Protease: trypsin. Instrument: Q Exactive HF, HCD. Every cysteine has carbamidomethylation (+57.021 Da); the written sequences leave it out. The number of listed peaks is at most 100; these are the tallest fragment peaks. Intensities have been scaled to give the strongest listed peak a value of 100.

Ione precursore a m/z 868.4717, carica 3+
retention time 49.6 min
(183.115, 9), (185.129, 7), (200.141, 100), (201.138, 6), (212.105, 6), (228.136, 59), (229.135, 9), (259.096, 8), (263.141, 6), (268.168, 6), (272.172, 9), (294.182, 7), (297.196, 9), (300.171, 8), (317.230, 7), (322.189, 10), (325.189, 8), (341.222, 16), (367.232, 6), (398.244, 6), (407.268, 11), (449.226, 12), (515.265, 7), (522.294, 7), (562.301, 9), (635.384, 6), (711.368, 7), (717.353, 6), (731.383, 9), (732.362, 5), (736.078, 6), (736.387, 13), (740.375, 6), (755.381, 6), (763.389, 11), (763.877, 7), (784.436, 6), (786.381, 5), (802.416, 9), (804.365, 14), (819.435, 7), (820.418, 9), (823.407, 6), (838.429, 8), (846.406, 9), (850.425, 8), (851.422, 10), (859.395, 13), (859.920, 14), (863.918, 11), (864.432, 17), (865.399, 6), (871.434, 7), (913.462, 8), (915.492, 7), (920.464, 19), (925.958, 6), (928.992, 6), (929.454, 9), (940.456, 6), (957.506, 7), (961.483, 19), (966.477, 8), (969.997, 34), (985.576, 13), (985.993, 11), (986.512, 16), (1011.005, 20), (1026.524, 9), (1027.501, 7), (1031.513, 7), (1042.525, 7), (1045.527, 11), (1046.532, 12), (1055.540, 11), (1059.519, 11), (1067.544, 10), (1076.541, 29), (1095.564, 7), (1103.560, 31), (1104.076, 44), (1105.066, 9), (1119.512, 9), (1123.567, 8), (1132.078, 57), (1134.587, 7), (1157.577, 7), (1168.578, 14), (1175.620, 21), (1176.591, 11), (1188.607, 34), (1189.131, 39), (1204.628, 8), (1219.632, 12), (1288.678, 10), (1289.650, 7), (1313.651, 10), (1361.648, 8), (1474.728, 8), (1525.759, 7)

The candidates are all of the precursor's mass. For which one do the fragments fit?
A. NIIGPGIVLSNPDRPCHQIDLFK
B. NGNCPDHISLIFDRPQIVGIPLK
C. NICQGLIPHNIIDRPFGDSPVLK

A - NIIGPGIVLSNPDRPCHQIDLFK.

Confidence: near certain
Identified fragments:
m/z 200.141: a(2)
m/z 212.105: internal-GPG
m/z 228.136: b(2)
m/z 268.168: internal-IGP
m/z 294.182: y(2)
m/z 325.189: internal-IGPG
m/z 341.222: b(3)
m/z 367.232: internal-PGIV
m/z 398.244: b(4)
m/z 407.268: y(3)
m/z 522.294: y(4)
m/z 635.384: y(5)
m/z 763.389: y(12) 2+
m/z 820.418: y(13) 2+
m/z 863.918: y(14) 2+
m/z 920.464: y(15) 2+
m/z 961.483: y(16)-NH3 2+
m/z 969.997: y(16) 2+
m/z 1026.524: y(17) 2+
m/z 1042.525: y(8)-H2O
m/z 1046.532: y(18)-NH3 2+
m/z 1103.560: y(19) 2+
m/z 1123.567: y(20)-NH3 2+
m/z 1132.078: y(20) 2+
m/z 1157.577: y(9)
m/z 1188.607: y(21) 2+
m/z 1525.759: y(12)